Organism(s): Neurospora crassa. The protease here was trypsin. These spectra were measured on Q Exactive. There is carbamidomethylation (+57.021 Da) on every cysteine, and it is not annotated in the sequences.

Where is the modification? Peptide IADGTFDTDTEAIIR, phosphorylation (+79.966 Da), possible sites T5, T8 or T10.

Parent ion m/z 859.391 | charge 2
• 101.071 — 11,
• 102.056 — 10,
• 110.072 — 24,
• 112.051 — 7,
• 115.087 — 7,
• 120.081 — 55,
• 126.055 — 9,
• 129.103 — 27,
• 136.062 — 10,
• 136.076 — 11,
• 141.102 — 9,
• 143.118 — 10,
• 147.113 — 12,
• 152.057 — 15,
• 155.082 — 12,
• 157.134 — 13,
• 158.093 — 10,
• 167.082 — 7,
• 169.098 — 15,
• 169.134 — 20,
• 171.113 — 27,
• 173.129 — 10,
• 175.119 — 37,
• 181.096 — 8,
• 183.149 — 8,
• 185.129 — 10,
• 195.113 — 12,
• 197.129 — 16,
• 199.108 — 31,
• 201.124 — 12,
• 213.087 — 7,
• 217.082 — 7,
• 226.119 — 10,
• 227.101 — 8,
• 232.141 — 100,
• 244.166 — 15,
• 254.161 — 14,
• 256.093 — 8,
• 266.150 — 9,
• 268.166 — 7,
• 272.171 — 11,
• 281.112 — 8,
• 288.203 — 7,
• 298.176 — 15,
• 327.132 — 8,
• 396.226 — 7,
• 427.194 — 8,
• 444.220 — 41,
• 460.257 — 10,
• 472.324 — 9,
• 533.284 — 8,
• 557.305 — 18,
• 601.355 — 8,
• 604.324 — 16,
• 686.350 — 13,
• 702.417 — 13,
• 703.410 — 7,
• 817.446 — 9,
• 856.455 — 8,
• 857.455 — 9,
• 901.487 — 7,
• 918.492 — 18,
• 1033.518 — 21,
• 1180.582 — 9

y8 at 918.492, y9 at 1033.518 and y10 at 1180.582: consistent with T5, not with T8. A fit to y6 at 702.417, y8 at 918.492 and y9 at 1033.518 is obtained with T5 and not with T10. The modification sits at T5, so the peptide is IADGT(+79.97)FDTDTEAIIR.

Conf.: almost certain, 99%
Labelled peaks:
120.081  imm F
175.119  y1
1033.518  y9
918.492  y8
702.417  y6
157.134  a2
185.129  b2
158.093  y1-NH3
102.056  imm E
1180.582  y10
472.324  y4
817.446  y7
288.203  y2